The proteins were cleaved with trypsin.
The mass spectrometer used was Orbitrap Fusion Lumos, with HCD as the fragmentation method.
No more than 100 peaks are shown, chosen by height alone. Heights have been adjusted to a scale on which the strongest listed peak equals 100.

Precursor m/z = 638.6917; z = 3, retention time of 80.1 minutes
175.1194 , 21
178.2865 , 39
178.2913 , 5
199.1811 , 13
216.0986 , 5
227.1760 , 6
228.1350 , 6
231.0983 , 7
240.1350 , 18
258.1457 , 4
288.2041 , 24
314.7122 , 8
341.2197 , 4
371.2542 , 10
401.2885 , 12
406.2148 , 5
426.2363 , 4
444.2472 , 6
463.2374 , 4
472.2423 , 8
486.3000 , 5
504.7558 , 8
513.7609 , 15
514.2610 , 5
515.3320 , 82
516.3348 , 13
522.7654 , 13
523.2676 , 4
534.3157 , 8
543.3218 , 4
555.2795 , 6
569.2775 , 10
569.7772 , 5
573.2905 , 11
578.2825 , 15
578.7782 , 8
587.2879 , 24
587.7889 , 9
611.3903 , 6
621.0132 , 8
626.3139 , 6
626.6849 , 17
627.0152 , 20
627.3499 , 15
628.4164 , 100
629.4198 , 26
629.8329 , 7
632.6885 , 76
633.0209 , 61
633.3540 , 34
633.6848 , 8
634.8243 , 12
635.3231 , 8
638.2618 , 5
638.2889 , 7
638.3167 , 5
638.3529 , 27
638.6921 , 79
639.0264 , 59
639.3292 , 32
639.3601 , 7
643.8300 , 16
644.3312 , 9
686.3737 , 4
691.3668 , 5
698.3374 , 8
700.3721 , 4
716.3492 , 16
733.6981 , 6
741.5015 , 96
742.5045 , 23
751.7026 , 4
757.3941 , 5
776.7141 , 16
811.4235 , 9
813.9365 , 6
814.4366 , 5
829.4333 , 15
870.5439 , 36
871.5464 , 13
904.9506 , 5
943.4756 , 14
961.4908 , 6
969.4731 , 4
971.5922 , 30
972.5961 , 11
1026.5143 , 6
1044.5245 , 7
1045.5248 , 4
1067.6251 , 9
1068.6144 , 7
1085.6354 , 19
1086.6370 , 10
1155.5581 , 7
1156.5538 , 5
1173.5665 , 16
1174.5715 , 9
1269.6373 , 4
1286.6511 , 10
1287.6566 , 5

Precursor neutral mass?
1913.053 Da [(m/z − 1.00728) × 3].

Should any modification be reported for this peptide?
Yes. Present: methylation on E6.

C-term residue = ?
Arginine (R).

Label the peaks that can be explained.
175.1194 = y1 +R; 288.2041 = y2 +L; 401.2885 = y3 +L; 515.3320 = y4 +N; 628.4164 = y5 +L; 314.7122 = y5^2+; 741.5015 = y6 +L; 371.2542 = y6^2+; 870.5439 = y7 +E; 971.5922 = y8 +T; 486.3000 = y8^2+; 1085.6354 = y9 +N; 543.3218 = y9^2+; 258.1457 = b2 +EK; 444.2472 = b4 +SV; 573.2905 = b5 +E; 716.3492 = b6 +E[+14.0157]; 829.4333 = b7 +L; 943.4756 = b8 +N; 472.2423 = b8^2+; 1044.5245 = b9 +T; 522.7654 = b9^2+; 1173.5665 = b10 +E; 587.2879 = b10^2+; 1286.6511 = b11 +L; 643.8300 = b11^2+; 700.3721 = b12^2+ +L; 757.3941 = b13^2+ +N; 813.9365 = b14^2+ +L; 611.3903 = y5-NH3; 1067.6251 = y9-H2O; 1068.6144 = y9-NH3; 534.3157 = y9-H2O^2+; 240.1350 = b2-H2O; 426.2363 = b4-H2O; 555.2795 = b5-H2O; 698.3374 = b6-H2O; 811.4235 = b7-H2O; 406.2148 = b7-H2O^2+; 463.2374 = b8-H2O^2+; 1026.5143 = b9-H2O; 513.7609 = b9-H2O^2+; 1155.5581 = b10-H2O; 578.2825 = b10-H2O^2+; 1269.6373 = b11-NH3; 634.8243 = b11-H2O^2+; 691.3668 = b12-H2O^2+; 632.6885 = precursor-H2O^3+; 638.6921 = precursor^3+; 199.1811 = internal LL-CO; 216.0986 = internal NT; 227.1760 = internal LL; 228.1350 = internal LN; 231.0983 = internal TE; 341.2197 = internal LLN; 514.2610 = b9-H2O^2+ isotope; 516.3348 = y4 isotope; 523.2676 = b9^2+ isotope; 587.7889 = b10^2+ isotope; 629.4198 = y5 isotope; 633.0209 = precursor-H2O^3+ isotope; 633.3540 = precursor-H2O^3+ 2nd isotope; 633.6848 = precursor-H2O^3+ 3rd isotope; 635.3231 = b11-H2O^2+ isotope; 639.0264 = precursor^3+ isotope; 639.3601 = precursor^3+ 2nd isotope; 644.3312 = b11^2+ isotope; 742.5045 = y6 isotope; 814.4366 = b14^2+ isotope; 871.5464 = y7 isotope; 972.5961 = y8 isotope; 1045.5248 = b9 isotope; 1086.6370 = y9 isotope; 1156.5538 = b10-H2O isotope; 1174.5715 = b10 isotope; 1287.6566 = b11 isotope

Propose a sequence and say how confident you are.
EKSVEE[+14.0157]LNTELLNLLR (90%)

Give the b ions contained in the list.
b2, b4, b5, b6, b7, b8, b9, b10, b11, b12, b13 and b14.

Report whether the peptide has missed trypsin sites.
1, C-terminal to K2.

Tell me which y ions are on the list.
y1, y2, y3, y4, y5, y6, y7, y8 and y9.

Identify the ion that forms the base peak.
m/z 628.4164 represents y5, namely the last 5 residues (LNLLR), charge 1+.